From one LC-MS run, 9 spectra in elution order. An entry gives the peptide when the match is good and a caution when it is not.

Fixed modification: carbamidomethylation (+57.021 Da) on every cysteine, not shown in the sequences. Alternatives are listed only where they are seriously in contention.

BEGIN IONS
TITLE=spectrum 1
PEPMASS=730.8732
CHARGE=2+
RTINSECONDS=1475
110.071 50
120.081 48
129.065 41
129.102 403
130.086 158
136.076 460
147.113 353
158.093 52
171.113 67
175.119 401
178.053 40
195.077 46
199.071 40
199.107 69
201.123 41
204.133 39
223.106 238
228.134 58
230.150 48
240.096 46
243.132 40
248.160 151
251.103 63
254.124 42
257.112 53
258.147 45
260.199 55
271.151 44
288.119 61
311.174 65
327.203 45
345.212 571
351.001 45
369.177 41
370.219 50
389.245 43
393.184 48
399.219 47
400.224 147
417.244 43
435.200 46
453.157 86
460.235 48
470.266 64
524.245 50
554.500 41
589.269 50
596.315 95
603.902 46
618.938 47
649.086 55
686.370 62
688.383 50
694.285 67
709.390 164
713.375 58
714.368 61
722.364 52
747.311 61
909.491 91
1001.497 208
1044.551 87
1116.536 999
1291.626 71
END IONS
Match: NRVPELYEDPTK
Confidence: confident
Chemical formula: C64H101N17O22; Calculated monoisotopic mass: 1459.7307 Da; Taxon: Apis mellifera; Precursor neutral mass: 1459.732 Da
Identified fragments: y1 147.113, y2 248.160, y3 345.212, y4 460.235, b2 271.151, b3 370.219, b5 596.315, b6 709.390, b8 1001.497, b9 1116.536, y1-H2O 129.102, y1-NH3 130.086, y2-H2O 230.150, y3-H2O 327.203, b2-NH3 254.124, parent-NH3++ 722.364, int. PT-CO 171.113, int. PT 199.107, int. EL 243.132, imm Y 136.076

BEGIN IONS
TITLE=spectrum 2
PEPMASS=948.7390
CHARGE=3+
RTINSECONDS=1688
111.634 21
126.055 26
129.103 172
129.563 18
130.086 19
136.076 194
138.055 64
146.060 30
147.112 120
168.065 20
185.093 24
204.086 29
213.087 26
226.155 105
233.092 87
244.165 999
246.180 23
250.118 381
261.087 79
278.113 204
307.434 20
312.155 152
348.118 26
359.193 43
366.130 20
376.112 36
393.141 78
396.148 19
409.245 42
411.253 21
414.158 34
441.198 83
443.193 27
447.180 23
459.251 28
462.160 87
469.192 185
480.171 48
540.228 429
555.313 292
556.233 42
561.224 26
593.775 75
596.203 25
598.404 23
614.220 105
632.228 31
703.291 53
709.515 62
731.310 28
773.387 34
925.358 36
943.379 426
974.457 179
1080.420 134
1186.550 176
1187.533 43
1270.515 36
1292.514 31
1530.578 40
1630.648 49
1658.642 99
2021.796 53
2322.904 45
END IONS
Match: NYDSVSNSDRDGYGQPDGGSSMPVDPK
Confidence: probable
Chemical formula: C116H174N34O48S; Calculated monoisotopic mass: 2843.1940 Da; Taxon: Apis mellifera; Precursor neutral mass: 2843.195 Da
Identified fragments: y1 147.112, y2 244.165, y3 359.193, y5 555.313, y7 773.387, y10 974.457, y12 1186.550, y12++ 593.775, b2 278.113, b3 393.141, b4 480.171, y1-H2O 129.103, y1-NH3 130.086, y2-H2O 226.155, b2-NH3 261.087, b3-NH3 376.112, b4-H2O 462.160, b5-H2O 561.224, b12-H2O 1292.514, a2 250.118, int. PD-CO 185.093, int. PD 213.087, int. PVD 312.155, int. YDS-H2O 348.118, int. YDS 366.130, int. MPVD 443.193, imm Y 136.076

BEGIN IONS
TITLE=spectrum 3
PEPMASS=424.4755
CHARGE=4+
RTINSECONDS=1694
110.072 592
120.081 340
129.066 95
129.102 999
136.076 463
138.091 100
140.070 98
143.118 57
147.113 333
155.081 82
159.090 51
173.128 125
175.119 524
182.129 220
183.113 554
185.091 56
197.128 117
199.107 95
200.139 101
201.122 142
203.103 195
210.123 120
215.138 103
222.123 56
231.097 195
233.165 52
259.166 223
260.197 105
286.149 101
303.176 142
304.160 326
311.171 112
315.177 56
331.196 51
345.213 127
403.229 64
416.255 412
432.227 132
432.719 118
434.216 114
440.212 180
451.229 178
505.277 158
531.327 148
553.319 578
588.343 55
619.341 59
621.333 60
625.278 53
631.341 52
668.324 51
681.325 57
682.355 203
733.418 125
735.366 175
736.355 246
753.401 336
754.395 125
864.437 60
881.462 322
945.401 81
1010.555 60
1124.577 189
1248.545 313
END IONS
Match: QVTELDKQAEHLQR
Confidence: confident
Chemical formula: C71H119N23O25; Calculated monoisotopic mass: 1693.8747 Da; Precursor neutral mass: 1693.873 Da
Identified fragments: y1 175.119, y2 303.176, y3 416.255, y4 553.319, y5 682.355, y6 753.401, y7 881.462, y8++ 505.277, y9 1124.577, y10++ 619.341, y2-NH3 286.149, y7-NH3 864.437, y7-H2O++ 432.227, y7-NH3++ 432.719, b2-H2O 210.123, b3-H2O 311.171, b4-H2O 440.212, b6-H2O 668.324, a2 200.139, int. AEHL 451.229, imm H 110.072

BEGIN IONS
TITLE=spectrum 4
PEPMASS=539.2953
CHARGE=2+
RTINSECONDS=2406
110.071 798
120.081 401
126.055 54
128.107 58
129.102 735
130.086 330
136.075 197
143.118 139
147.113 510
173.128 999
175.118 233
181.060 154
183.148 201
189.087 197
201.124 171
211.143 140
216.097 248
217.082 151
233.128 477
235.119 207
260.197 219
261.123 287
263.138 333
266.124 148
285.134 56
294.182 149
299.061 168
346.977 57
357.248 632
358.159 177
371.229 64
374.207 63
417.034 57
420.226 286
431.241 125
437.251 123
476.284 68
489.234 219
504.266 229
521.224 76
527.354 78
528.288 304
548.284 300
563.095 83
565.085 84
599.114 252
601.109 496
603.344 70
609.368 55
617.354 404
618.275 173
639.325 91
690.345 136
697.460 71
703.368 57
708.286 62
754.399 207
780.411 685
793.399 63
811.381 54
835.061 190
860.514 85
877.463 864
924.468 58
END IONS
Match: TVPYIDELK
Confidence: confident
Chemical formula: C50H80N10O16; Calculated monoisotopic mass: 1076.5754 Da; Taxon: Apis mellifera; Precursor neutral mass: 1076.576 Da
Identified fragments: y1 147.113, y2 260.197, y4 504.266, y5 617.354, y6 780.411, y7 877.463, b2 201.124, y1-H2O 129.102, y1-NH3 130.086, y3-H2O 371.229, a2 173.128, int. IDE 358.159, int. PYI 374.207, int. PYID 489.234, int. YIDE 521.224, int. PYIDE 618.275, imm Y 136.075

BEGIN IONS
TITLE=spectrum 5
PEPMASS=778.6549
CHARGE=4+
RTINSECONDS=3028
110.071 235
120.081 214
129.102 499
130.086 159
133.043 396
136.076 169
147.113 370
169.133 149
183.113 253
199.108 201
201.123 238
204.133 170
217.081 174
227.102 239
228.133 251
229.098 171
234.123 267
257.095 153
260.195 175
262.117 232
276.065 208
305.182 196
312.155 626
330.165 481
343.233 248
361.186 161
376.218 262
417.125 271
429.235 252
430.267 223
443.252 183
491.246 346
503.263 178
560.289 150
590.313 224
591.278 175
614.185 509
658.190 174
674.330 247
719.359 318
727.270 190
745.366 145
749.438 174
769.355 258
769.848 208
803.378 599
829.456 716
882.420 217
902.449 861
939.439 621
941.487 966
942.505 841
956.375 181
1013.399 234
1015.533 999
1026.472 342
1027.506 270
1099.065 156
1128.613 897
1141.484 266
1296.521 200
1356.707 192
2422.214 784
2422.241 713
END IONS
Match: DTINFVPEPVRPSYTPTQKPVNAGPGAMK
Confidence: probable
Chemical formula: C139H219N37O42S; Calculated monoisotopic mass: 3110.5859 Da; Taxon: Apis mellifera; Precursor neutral mass: 3110.590 Da
Identified fragments: y1 147.113, y5 503.263, y6 560.289, y8 745.366, y10 941.487, y23 2422.241, b2 217.081, b3 330.165, b5 591.278, y1-H2O 129.102, y1-NH3 130.086, b3-H2O 312.155, int. NFV 361.186, imm F 120.081, imm Y 136.076
Likely interfering peptide: VTEVLLVEDESPVK [z=2] - b2 201.123, y3 343.233, b4 429.235, y4 430.267, y6 674.330, y7 803.378, y8 902.449, y9 1015.533, y10 1128.613

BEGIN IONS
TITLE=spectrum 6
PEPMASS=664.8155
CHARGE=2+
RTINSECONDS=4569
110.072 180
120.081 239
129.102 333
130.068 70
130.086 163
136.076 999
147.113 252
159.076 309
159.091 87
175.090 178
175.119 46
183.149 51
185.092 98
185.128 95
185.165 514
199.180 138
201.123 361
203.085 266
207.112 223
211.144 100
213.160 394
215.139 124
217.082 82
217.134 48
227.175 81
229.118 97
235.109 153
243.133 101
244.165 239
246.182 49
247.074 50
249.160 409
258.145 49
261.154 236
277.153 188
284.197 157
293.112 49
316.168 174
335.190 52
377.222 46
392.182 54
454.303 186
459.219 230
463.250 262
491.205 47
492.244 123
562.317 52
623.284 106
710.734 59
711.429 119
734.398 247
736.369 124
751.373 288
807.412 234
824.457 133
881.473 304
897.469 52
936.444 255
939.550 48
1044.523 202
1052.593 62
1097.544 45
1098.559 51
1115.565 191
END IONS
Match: SAAYEALMDMVK
Confidence: confident
Chemical formula: C57H93N13O19S2; Calculated monoisotopic mass: 1327.6152 Da; Taxon: Apis mellifera; Precursor neutral mass: 1327.616 Da
Identified fragments: y1 147.113, y2 246.182, y3 377.222, y4 492.244, y5 623.284, y6 736.369, y7 807.412, y8 936.444, b2 159.076, y1-H2O 129.102, y1-NH3 130.086, int. ALM 316.168, imm Y 136.076

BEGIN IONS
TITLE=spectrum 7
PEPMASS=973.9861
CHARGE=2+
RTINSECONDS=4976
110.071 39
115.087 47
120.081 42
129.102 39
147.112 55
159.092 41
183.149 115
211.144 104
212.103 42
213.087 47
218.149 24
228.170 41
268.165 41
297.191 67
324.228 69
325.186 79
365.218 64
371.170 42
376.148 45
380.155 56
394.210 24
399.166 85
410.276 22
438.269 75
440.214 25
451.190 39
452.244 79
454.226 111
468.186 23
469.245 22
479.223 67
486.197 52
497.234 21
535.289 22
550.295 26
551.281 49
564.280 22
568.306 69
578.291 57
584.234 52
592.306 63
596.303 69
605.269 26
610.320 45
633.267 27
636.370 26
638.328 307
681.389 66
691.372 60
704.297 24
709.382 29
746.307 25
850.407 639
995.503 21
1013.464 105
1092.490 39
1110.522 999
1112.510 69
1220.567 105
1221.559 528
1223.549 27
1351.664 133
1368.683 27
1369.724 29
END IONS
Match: VGDGGPLLQPYPDWSFAK
Confidence: confident
Chemical formula: C92H131N21O26; Calculated monoisotopic mass: 1945.9574 Da; Taxon: Apis mellifera; Precursor neutral mass: 1945.958 Da
Identified fragments: y1 147.112, y2 218.149, y3 365.218, y4 452.244, y5 638.328, y7 850.407, y8 1013.464, y9 1110.522, y11 1351.664, b7 596.303, b8 709.382, y10-H2O 1220.567, y10-NH3 1221.559, b7-H2O 578.291, b8-H2O 691.372, a2 129.102, a7 568.306, a8 681.389, int. PL-CO 183.149, int. PL 211.144, int. GGP 212.103, int. PD 213.087, int. GPL 268.165, int. PLL 324.228, int. GGPL 325.186, int. YPD 376.148, int. PDW 399.166, int. PDWS 486.197, int. PDWSF 633.267, int. PDWSFA 704.297, imm F 120.081, imm W 159.092

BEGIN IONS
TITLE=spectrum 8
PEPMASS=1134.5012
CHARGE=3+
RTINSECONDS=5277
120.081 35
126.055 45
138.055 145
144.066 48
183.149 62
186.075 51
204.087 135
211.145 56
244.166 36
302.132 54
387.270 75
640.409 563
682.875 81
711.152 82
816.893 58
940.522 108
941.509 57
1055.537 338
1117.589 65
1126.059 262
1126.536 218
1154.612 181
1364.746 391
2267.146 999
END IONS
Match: QESNPFEEEEWDEDSGEPLVDNGEPGVLVR
Confidence: possible
Precursor neutral mass: 3400.482 Da
Identified fragments: y3 387.270, y6 640.409, y9 940.522, y10 1055.537, y11 1154.612, y13 1364.746, y13++ 682.875, int. PL-CO 183.149, int. PL 211.145, imm F 120.081

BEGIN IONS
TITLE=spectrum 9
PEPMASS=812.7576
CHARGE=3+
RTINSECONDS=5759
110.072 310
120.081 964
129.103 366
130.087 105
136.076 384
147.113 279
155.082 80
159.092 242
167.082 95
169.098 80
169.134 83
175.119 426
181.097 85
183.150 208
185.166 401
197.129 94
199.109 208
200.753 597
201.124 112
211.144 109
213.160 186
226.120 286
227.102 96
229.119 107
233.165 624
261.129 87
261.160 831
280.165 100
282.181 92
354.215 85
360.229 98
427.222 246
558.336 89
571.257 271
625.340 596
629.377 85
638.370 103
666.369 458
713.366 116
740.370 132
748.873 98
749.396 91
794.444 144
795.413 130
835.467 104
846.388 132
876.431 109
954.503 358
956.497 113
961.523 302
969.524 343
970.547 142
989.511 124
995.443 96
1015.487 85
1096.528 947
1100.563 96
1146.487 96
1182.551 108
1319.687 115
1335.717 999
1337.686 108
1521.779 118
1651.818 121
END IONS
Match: LFVEPTVEWPNGITIDHIAER
Confidence: probable
Chemical formula: C112H170N28O33; Calculated monoisotopic mass: 2435.2485 Da; Taxon: Apis mellifera; Precursor neutral mass: 2435.251 Da
Identified fragments: y1 175.119, y5 625.340, y6 740.370, y8 954.503, y12 1335.717, y13 1521.779, b2 261.160, b3 360.229, a2 233.165, int. VEPT 427.222, imm H 110.072, imm F 120.081, imm W 159.092

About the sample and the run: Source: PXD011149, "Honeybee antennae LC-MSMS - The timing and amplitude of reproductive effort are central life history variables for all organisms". Taxonomy: Apis mellifera. The study asks why honey bees selected for royal jelly production raise far more queens, focusing on sensory differences in nurse bees. Antennal proteomes of nurse bees from unselected Italian bees and royal jelly bees (3 colonies each) were compared by label-free quantification. For digestion, trypsin was used. The instrument was Q Exactive.